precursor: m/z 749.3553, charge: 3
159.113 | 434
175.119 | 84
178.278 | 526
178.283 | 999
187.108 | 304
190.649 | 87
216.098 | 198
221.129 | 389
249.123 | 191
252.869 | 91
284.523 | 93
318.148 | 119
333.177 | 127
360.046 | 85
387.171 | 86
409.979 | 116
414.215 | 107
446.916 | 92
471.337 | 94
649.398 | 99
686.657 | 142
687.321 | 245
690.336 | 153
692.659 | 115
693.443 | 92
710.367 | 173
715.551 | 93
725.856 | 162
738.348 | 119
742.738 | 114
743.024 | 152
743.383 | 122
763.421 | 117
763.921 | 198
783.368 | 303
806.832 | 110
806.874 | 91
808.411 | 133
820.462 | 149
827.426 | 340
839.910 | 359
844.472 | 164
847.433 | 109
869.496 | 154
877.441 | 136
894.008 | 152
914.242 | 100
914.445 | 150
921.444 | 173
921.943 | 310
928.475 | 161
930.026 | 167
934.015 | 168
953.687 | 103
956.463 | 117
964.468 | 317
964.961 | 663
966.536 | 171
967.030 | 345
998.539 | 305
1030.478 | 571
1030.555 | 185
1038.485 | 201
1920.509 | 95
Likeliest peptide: SVMSYIDAINLAM(+15.99)KEEMER [more likely than not, 65%]; alternatively SVMSYIDAINLAMKEEM(+15.99)ER [less likely, 25%]
The peaks do not settle the modification site.
Observed mass: 2245.044 Da
Interpreted peaks (first sequence): y1 +R = 175.119, y11(2+) = 690.336, y12(2+) +A = 725.856, y13(2+) +D = 783.368, y14(2+) +I = 839.910, y15(2+) +Y = 921.444, y16(2+) +S = 964.961, y17(2+) +M = 1030.478, y17(3+) = 687.321, b2 +SV = 187.108, b3 +M = 318.148, b4-H2O = 387.171, a2 = 159.113, y15(2+) M+1 = 921.943

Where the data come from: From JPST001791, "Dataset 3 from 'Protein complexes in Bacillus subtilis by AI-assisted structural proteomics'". The biological material was derived from Bacillus subtilis subsp. subtilis str. 168. Experimental condition: strain: 168; material: cells, soluble proteome; treatment: in-cell crosslinking with DSSO; extract: crosslinked peptides enriched by cation exchange and size exclusion chromatography. Proteolytic enzyme: trypsin. Spectra from Orbitrap Fusion Lumos.